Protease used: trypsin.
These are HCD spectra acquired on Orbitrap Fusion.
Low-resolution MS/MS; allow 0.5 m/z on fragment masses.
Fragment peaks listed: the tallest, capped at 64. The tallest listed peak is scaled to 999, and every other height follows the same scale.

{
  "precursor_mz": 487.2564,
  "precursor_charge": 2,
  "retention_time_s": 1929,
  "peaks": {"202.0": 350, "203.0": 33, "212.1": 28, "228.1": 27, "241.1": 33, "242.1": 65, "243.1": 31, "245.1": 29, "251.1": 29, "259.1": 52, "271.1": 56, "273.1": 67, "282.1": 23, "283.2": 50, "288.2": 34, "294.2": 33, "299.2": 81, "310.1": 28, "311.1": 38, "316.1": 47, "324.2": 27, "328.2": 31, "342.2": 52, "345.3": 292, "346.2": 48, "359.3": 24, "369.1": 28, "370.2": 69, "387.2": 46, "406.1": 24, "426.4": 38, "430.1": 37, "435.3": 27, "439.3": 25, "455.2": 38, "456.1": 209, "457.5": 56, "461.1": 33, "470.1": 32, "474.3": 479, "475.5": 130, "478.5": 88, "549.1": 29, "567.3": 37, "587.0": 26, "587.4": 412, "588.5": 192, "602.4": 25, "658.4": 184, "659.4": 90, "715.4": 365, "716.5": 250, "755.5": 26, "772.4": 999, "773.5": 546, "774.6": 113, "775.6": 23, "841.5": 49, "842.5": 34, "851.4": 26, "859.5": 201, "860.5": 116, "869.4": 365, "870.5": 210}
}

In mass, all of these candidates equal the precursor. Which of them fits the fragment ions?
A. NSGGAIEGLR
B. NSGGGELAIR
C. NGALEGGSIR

Select A (NSGGAIEGLR).

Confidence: 0.99
Ion assignments: b2 = 202.0, b3-H2O = 241.1, b3-NH3 = 242.1, b3 = 259.1, b4-NH3 = 299.2, b4 = 316.1, y3-NH3 = 328.2, y3 = 345.3, b5-H2O = 369.1, b5-NH3 = 370.2, b5 = 387.2, y4 = 474.3, y4 isotope = 475.5, precursor-H2O++ = 478.5, y5 = 587.4, y5 isotope = 588.5, y6 = 658.4, y6 isotope = 659.4, y7 = 715.4, y8-NH3 = 755.5, y8 = 772.4, y8 isotope = 773.5, y9-H2O = 841.5, y9 = 859.5, y9 isotope = 860.5